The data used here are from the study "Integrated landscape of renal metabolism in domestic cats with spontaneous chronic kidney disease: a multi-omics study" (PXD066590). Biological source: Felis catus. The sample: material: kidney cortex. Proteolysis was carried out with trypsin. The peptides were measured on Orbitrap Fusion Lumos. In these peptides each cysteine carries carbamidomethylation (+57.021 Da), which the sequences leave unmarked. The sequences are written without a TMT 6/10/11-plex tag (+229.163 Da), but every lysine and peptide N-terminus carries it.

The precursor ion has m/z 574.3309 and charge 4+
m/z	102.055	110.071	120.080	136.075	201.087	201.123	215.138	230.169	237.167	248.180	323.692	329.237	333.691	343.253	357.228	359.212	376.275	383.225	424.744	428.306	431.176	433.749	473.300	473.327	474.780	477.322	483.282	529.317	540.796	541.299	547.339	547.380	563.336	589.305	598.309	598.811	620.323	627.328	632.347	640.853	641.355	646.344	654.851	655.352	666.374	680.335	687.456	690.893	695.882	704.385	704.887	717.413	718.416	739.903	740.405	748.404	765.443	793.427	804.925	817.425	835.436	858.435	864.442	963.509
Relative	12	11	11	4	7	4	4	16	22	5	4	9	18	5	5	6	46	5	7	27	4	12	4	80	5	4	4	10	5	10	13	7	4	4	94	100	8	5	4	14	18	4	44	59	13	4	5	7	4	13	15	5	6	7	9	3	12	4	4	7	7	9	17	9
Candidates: {"GLEHVTVDDLVAEITPK": "99%"}
Modifications: only the fixed ones | Calculated mass: 2293.2935 Da | Mass error: +0.4 ppm | Share of listed intensity explained: 72% | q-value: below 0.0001 | Source protein: Transcription and mRNA export factor ENY2 (ENY2, A0ABI7WH25) | Position in protein: 101-117 | Taxon: Felis catus | Order not fixed by the main ion series: G1-L2, I14-T15
Ion assignments: 376.275 (y1+) | 473.327 (y2+) | 237.167 (y2++) | 687.456 (y4+) | 632.347 (y15+++) | 529.317 (b3+) | 666.374 (b4+) | 333.691 (b4++) | 765.443 (b5+) | 383.225 (b5++) | 433.749 (b6++) | 483.282 (b7++) | 540.796 (b8++) | 598.309 (b9++) | 654.851 (b10++) | 704.385 (b11++) | 739.903 (b12++) | 424.744 (b6-H2O++) | 589.305 (b9-H2O++) | 201.087 (internal AE) | 201.123 (internal VT) | 215.138 (internal IT) | 431.176 (internal TVDD) | 102.055 (imm. E) | 110.071 (imm. H) | 230.169 (cleaved tag) | 598.811 (b9++ M+1) | 655.352 (b10++ M+1) | 704.887 (b11++ M+1) | 740.405 (b12++ M+1)